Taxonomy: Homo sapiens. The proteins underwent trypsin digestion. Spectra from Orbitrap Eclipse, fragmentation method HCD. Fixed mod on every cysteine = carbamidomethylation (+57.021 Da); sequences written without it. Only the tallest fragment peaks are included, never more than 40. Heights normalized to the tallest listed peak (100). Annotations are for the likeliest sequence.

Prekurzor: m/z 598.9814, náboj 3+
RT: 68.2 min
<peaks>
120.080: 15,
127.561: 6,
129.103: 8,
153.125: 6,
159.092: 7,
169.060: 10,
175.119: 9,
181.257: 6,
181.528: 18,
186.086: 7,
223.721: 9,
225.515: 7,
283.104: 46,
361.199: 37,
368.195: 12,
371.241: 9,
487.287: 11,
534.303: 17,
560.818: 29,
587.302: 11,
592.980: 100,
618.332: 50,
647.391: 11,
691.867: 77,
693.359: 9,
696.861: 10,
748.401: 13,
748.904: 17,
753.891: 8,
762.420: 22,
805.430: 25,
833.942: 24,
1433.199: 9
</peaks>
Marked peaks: 175.12 (y1), 361.20 (y2), 487.29 (y7^2), 560.82 (y8^2), 618.33 (y9^2), 691.87 (y10^2), 748.40 (y11^2), 805.43 (y12^2), 833.94 (y13^2), 186.09 (b2), 169.06 (b2-NH3), 283.10 (b3-NH3), 592.98 (p-H2O^3), 371.24 (internal RLT), 120.08 (F immonium), 159.09 (W immonium), 748.90 (y11^2 iso1)
Ranking:
* QGNLFDFLRLTEWR, 0.99
PTMs: none; Elemental formula: C83H123N23O22; Monoisotopic mass: 1793.9213 Da; Mass error: +0.6 ppm; Organism: Homo sapiens